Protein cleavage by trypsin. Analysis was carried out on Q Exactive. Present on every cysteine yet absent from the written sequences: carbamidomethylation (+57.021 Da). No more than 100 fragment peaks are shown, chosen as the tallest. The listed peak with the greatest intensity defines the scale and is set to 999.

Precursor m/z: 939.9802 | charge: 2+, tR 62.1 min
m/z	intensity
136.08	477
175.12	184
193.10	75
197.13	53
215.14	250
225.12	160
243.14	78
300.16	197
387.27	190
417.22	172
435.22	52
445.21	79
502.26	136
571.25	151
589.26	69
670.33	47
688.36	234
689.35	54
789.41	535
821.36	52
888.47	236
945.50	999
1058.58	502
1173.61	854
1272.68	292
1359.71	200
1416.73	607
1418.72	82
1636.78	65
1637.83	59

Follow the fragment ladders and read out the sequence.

At charge 2+, a precursor m/z of 939.9802 gives a neutral mass of 1877.946 Da.

y series, read from the C-terminus, beginning at water plus a proton (19.018):
y1 175.12: +156.10 = R
y3 387.27: +212.15 = a mass that would fit L/I + V
y? 688.36: +301.09 = a mass that would fit D + W
y? 789.41: +101.05 = T
y? 888.47: +99.06 = V
y? 945.50: +57.03 = G
y? 1058.58: +113.08 = L/I
y? 1173.61: +115.03 = D
y? 1272.68: +99.07 = V
y? 1359.71: +87.03 = S
y? 1416.73: +57.02 = G
Whole peptide (MH+) minus the last y ion: 462.22 = unidentified residues

From a start of one proton (1.007), the b ions read from the N-terminal end:
b2 243.14: +242.13 = a mass that would fit E + L/I, or K + N
b3 300.16: +57.02 = G
b? 821.36: +521.20 = unidentified residues

The complement of y 1416.73 lies 163.07 from b 300.16: Y

From these steps alone: [gap 242.13]GYGSVDLGVT[gap 301.09][gap 212.15]R. Mass does not tell L from I, so L stands for either.

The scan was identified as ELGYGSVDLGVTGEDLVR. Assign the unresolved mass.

Gap 242.13 -> EL (242.127)
Gap 301.09 -> GED (301.091)
Gap 212.15 -> LV (212.152)
Calculated mass 1877.937 Da; observed 1877.946 Da.

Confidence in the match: 99%
Peak labels: 175.12 -> y1; 387.27 -> y3; 688.36 -> y6; 789.41 -> y7; 888.47 -> y8; 945.50 -> y9; 1058.58 -> y10; 1173.61 -> y11; 1272.68 -> y12; 1359.71 -> y13; 1416.73 -> y14; 243.14 -> b2; 300.16 -> b3; 821.36 -> b8; 225.12 -> b2-H2O; 445.21 -> b4-H2O; 589.26 -> b6-H2O; 215.14 -> a2; 136.08 -> imm. Y